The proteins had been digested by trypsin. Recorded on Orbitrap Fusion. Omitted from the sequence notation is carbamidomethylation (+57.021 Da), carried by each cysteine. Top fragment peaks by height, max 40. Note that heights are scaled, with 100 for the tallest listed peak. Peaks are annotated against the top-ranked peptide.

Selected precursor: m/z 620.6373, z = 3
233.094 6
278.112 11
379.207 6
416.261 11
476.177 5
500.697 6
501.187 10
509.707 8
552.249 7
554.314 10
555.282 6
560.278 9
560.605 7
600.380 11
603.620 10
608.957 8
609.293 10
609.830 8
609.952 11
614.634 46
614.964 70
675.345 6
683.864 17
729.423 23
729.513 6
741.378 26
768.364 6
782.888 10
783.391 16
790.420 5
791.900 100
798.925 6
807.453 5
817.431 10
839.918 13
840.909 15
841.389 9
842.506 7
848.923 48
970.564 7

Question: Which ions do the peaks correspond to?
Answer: 416.261 [y3 +IQR], 600.380 [y5 +AI], 729.423 [y6 +E], 842.506 [y7 +I], 970.564 [y8 +Q], 554.314 [y9²⁺ +H], 683.864 [y11²⁺ +MQ], 741.378 [y12²⁺ +D], 791.900 [y13²⁺ +T], 848.923 [y14²⁺ +N], 278.112 [b2 +YN], 509.707 [b8²⁺], 609.830 [y10-NH3²⁺], 675.345 [y11-NH3²⁺], 782.888 [y13-H2O²⁺], 783.391 [y13-NH3²⁺], 839.918 [y14-H2O²⁺], 476.177 [b4-H2O], 500.697 [b8-H2O²⁺], 501.187 [b8-NH3²⁺], 614.634 [precursor-H2O³⁺], 614.964 [precursor-NH3³⁺], 379.207 [int HQI]

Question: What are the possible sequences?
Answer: {"YNTDMQHQIEAIIQR": "confident, 99%"}

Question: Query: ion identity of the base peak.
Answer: The signal at m/z 791.900 is annotated y13²⁺: the last 13 residues (TDMQHQIEAIIQR), charge 2+.

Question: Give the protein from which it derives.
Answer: GAF domain-containing protein (SAMN02927916_2952, A0ABY0LV37, Flavobacterium anhuiense), residues 396 to 410 (shared; other genes: 2).

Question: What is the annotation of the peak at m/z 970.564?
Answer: Ion: y8. m/z: 970.564. Corresponds to the last 8 residues (QIEAIIQR), charge 1+.

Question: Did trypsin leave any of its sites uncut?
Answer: None were missed.